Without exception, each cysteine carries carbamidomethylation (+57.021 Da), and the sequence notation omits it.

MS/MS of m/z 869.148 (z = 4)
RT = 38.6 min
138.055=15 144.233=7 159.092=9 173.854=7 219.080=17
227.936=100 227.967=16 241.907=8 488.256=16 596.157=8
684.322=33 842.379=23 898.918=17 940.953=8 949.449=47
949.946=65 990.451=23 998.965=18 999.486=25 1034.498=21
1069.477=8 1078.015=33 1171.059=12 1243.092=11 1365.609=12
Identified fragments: 949.946 (y16²⁺ iso1) | 949.449 (y16²⁺) | 684.322 (y11²⁺) | 1078.015 (y19²⁺) | 842.379 (y14²⁺) | 990.451 (y17-NH3²⁺) | 1034.498 (y18²⁺) | 998.965 (y17²⁺) | 898.918 (y15²⁺) | 219.080 (b2) | 488.256 (b5) | 1171.059 (y20²⁺) | 1243.092 (y22²⁺) | 159.092 (imm W) | 1069.477 (b11-CH4SO)
Best hit: AM[Oxidation]LGVQEEDGSWSAVTLSNDHNAQNDREVER (confidence 0.90)
Modified residues: oxidation on M2
Elemental formula: C141H221N45O56S
Share of listed intensity explained: 63%
Bonds covered: 11 of 30
Neutral mass: 3472.563 Da
Order not fixed by the main ion series: A1-M2, L3-V5, Q6-D9, G10-S11, S18-D20, H21-R31

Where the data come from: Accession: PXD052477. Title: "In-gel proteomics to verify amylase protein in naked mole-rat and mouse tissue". Organisms in this study: Mus musculus and Heterocephalus glaber. Sample details: extract: in-gel tryptic digest. Digest: trypsin. Setup: Orbitrap Exploris 480, HCD.